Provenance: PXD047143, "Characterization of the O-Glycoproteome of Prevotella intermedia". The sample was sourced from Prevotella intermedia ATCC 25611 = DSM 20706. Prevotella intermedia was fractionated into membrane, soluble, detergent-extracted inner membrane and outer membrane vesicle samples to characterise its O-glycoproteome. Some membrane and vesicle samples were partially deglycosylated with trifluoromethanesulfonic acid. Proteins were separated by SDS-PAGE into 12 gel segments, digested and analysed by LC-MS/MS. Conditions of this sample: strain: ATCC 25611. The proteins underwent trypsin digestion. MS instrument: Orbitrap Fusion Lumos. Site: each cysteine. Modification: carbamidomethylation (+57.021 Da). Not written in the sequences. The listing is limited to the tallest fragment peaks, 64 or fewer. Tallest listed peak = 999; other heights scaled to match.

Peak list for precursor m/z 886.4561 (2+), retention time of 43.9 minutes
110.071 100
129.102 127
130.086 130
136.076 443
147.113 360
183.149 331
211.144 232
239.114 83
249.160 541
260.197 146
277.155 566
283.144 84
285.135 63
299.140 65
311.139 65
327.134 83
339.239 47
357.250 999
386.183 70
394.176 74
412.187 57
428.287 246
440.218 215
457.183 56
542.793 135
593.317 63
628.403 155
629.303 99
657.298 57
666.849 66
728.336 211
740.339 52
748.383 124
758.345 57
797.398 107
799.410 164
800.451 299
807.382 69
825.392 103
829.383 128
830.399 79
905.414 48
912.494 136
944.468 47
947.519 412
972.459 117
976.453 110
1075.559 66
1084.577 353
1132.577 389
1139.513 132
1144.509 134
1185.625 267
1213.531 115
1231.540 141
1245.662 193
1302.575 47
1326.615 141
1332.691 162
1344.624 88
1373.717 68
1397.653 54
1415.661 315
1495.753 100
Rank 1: LYYFTHFGDSLAPIK
Reliability: high
Other candidates: none found
PTMs: none; Calculated monoisotopic mass: 1770.8981 Da; Backbone bonds with an ion: 12 of 14; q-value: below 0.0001
Interpreted peaks: immonium H 110.071; y1-H2O 129.102; y1-NH3 130.086; immonium Y 136.076; y1 147.113; internal-PI-CO 183.149; internal-PI 211.144; internal-TH 239.114; a2 249.160; y2 260.197; b2 277.155; internal-YF-CO 283.144; internal-HF 285.135; internal-YY-CO 299.140; internal-YF 311.139; internal-YY 327.134; y3-H2O 339.239; y3 357.250; internal-FTH 386.183; internal-YFT-H2O 394.176; internal-YFT 412.187; y4 428.287; b3 440.218; internal-HFGD 457.183; y10++ 542.793; y11++ 593.317; y6 628.403; y12++ 666.849; y13++ 748.383; a6 797.398; y8 800.451; b6-H2O 807.382; b6 825.392; a7 944.468; y9 947.519; b7 972.459; y10 1084.577; b9 1144.509; y11 1185.625; b10-H2O 1213.531; b10 1231.540; b11-H2O 1326.615; y12 1332.691; b11 1344.624; b12-H2O 1397.653; b12 1415.661; y13 1495.753